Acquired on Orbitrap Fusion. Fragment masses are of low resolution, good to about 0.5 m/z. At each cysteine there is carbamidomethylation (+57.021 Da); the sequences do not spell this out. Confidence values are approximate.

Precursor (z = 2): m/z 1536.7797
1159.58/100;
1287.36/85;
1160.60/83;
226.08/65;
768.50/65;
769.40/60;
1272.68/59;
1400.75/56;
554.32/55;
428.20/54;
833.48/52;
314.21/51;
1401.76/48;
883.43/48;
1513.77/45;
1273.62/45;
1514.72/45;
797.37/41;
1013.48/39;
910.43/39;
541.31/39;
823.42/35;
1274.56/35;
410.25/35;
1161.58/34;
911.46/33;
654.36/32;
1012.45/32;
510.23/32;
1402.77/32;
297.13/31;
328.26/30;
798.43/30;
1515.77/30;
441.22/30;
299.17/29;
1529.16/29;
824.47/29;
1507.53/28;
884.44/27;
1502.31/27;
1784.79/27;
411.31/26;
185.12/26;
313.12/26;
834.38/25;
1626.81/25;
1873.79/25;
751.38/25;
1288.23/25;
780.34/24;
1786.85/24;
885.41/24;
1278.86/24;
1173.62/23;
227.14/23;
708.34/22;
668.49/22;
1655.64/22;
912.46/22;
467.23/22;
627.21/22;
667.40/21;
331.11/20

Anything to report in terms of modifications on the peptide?
Yes, list a heavy SILAC label on R28.

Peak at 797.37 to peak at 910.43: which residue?
Delta = 113.06; match: leucine or isoleucine (L/I) (residue mass 113.08).

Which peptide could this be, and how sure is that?
GIQSDPQALGSFSGTLLQIFEDNLLNER[Label:13C(6)15N(4)]
P(correct): 0.99
Other candidates: none

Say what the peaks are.
185.12  y1+ +R[Label:13C(6)15N(4)]
314.21  y2+ +E
428.20  y3+ +N
541.31  y4+ +L
654.36  y5+ +L
768.50  y6+ +N
883.43  y7+ +D
1012.45  y8+ +E
1159.58  y9+ +F
1272.68  y10+ +I
1400.75  y11+ +Q
1513.77  y12+ +L
1626.81  y13+ +L
1784.79  y15+ +GT
299.17  b3+ +GIQ
797.37  b8+
910.43  b9+ +L
297.13  y2-NH3+
410.25  y3-H2O+
751.38  y6-NH3+
708.34  b7-H2O+
780.34  b8-NH3+
1173.62  a12+
884.44  y7+ 13C
1160.60  y9+ 13C
1273.62  y10+ 13C
1401.76  y11+ 13C
1514.72  y12+ 13C

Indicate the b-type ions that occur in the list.
b3, b8 and b9.